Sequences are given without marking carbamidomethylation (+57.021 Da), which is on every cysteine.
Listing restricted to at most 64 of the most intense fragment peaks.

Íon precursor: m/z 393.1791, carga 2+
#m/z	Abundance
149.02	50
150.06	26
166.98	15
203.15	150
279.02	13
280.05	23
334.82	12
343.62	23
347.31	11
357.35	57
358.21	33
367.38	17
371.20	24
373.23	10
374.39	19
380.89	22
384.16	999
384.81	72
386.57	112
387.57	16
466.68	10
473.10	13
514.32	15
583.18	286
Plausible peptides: none found
Precursor neutral mass: 784.344 Da

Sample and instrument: Sample: Homo sapiens. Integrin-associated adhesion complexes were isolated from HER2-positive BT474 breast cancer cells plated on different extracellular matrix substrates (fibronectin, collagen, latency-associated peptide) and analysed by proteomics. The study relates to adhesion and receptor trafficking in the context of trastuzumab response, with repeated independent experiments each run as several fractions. Sample conditions: strain: BT474; material: isolated integrin-associated adhesion complexes. Instrument: LTQ FT. Expect fragment mass errors of up to 0.5 m/z.